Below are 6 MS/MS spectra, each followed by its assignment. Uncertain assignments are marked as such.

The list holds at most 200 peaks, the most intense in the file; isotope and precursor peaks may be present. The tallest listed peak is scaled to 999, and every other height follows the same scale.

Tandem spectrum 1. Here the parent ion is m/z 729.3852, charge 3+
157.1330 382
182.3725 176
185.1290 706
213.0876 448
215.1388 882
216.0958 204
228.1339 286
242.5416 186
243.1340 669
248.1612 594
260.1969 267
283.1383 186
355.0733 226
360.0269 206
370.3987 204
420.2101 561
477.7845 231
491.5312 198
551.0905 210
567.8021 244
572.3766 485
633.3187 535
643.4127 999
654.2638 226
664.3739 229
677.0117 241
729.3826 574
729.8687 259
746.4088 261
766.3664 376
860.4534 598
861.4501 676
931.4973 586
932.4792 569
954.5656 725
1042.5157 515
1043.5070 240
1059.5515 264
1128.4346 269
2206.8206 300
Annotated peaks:
248.16	y(2)
420.21	y(4)
633.32	y(6)
746.41	y(7)
860.45	y(8)
931.50	y(9)
1059.55	y(10)
185.13	b(2)
1042.52	y(10)-NH3
157.13	a(2)
Top hit: LALTNAQSNLTQANINVGDTK (0.90)

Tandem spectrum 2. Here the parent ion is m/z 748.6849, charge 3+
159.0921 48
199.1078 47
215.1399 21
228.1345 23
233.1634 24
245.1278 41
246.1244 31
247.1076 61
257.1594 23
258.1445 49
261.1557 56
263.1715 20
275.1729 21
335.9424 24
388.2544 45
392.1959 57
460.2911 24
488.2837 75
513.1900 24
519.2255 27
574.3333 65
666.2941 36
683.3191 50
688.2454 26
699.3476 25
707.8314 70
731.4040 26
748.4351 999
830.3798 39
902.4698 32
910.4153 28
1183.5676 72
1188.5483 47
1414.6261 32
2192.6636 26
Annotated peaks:
275.17	y(2)
388.25	y(3)
574.33	y(4)
902.47	y(7)
1188.55	y(10)
707.83	y(12)++
683.32	b(5)
830.38	b(6)
257.16	y(2)-H2O
258.14	y(2)-NH3
519.23	b(4)-NH3
666.29	b(5)-NH3
910.42	b(7)-NH3
245.13	int. PF
392.20	int. PFF
513.19	int. PEGND
159.09	W immonium
Top hit: QYPFFFPEGNDDNVWLQK (0.90)

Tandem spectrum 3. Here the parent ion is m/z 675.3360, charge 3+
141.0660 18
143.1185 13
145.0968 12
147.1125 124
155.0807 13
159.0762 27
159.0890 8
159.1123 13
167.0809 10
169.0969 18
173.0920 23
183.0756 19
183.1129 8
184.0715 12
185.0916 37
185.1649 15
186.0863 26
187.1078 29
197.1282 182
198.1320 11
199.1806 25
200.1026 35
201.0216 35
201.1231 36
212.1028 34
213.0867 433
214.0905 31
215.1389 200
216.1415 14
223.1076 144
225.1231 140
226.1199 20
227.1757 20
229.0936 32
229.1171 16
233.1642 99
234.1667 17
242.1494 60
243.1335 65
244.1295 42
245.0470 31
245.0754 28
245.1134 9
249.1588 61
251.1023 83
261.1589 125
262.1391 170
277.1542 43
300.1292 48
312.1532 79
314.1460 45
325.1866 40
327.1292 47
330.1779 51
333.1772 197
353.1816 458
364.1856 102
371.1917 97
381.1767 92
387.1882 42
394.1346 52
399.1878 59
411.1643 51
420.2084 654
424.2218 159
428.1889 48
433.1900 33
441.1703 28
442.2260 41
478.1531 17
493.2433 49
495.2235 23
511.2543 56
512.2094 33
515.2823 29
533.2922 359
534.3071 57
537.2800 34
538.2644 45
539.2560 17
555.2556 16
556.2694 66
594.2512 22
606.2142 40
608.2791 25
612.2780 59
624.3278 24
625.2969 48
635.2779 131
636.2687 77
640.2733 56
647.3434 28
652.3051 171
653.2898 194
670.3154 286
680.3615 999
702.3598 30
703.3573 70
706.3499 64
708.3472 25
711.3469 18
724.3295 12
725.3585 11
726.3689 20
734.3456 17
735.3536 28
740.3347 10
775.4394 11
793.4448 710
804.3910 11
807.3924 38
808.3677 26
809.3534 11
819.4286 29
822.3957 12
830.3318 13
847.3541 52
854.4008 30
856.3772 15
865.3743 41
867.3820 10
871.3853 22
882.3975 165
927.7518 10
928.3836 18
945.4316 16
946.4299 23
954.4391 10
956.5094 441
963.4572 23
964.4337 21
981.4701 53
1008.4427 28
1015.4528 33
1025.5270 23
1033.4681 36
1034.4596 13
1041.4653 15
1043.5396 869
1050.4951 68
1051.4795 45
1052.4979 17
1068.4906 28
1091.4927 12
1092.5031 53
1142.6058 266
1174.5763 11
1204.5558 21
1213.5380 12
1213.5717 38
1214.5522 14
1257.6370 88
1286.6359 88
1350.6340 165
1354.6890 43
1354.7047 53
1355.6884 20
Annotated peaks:
147.11	y(1)
262.14	y(2)
333.18	y(3)
420.21	y(4)
533.29	y(5)
680.36	y(6)
793.44	y(7)
956.51	y(8)
1043.54	y(9)
1142.61	y(10)
1257.64	y(11)
1354.69	y(12)
243.13	b(2)
371.19	b(3)
442.23	b(4)
556.27	b(5)
670.32	b(6)
882.40	b(8)
981.47	b(9)
1068.49	b(10)
244.13	y(2)-H2O
245.11	y(2)-NH3
515.28	y(5)-H2O
775.44	y(7)-H2O
1025.53	y(9)-H2O
225.12	b(2)-H2O
353.18	b(3)-H2O
424.22	b(4)-H2O
538.26	b(5)-H2O
652.31	b(6)-H2O
653.29	b(6)-NH3
865.37	b(8)-NH3
963.46	b(9)-H2O
964.43	b(9)-NH3
1213.54	b(11)-H2O
215.14	a(2)
854.40	a(8)
141.07	int. SA-H2O
159.08	int. SA
159.11	int. VS-CO
169.10	int. VS-H2O
183.11	int. LS-H2O
185.09	int. PD-CO
186.09	int. AN
187.11	int. VS
200.10	int. QA
201.12	int. LS
212.10	int. NP
213.09	int. PD
223.11	int. SY-CO
229.09	int. NN
233.16	int. LF-CO
242.15	int. LQ
249.16	int. YL-CO
251.10	int. SY
261.16	int. LF
277.15	int. YL
300.13	int. ANN
312.15	int. PDV
314.15	int. QAN
327.13	int. NPD
364.19	int. SYL
387.19	int. LSAD
399.19	int. PDVS
428.19	int. QANN
441.17	int. NNPD
511.25	int. SYLF
214.09	int. PD iso1
216.14	a(2) iso1
234.17	int. LF-CO iso1
1355.69	y(12) iso1
Top hit: ELQANNPDVSYLFLSADK (0.99)

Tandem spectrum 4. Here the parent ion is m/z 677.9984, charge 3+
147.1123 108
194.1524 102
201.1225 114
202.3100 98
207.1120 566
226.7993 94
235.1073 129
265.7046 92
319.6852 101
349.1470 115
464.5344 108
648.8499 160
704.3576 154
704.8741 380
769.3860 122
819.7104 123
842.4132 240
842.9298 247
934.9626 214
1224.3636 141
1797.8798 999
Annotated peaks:
147.11	y(1)
704.36	y(11)++
842.41	y(13)++
1797.88	y(14)
934.96	y(15)++
235.11	b(2)
349.15	b(3)
207.11	a(2)
Top hit: YANFEPVREEFNELFK (0.90)

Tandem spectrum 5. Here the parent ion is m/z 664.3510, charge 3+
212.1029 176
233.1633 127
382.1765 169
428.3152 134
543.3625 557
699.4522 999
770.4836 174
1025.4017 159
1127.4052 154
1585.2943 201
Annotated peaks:
543.36	y(5)
699.45	y(7)
770.48	y(8)
212.10	int. PN
Top hit: YLQGTSMASPNAAGVAALIR (0.60) or another sequence or form (0.40)

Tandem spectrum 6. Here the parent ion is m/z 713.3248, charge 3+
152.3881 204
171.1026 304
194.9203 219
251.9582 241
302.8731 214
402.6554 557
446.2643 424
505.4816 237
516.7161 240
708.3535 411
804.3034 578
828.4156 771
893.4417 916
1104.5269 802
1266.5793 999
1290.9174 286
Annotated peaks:
446.26	y(4)
708.35	y(6)
893.44	y(8)
804.30	b(6)
402.66	b(6)++
Top hit: M(ox)YHNNQLAEQGQFDEGLK (0.60) or another sequence or form (0.40)

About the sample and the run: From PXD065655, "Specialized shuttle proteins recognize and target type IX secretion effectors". The sample material stems from Flavobacterium johnsoniae. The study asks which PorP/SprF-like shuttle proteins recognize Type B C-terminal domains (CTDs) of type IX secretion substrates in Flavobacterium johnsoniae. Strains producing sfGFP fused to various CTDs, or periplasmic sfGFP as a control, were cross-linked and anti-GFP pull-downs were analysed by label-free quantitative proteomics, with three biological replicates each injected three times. The protease here was trypsin. The instrument used was Q Exactive Plus. Multiply charged fragments may be listed at their singly charged m/z, since the data were charge-deconvoluted.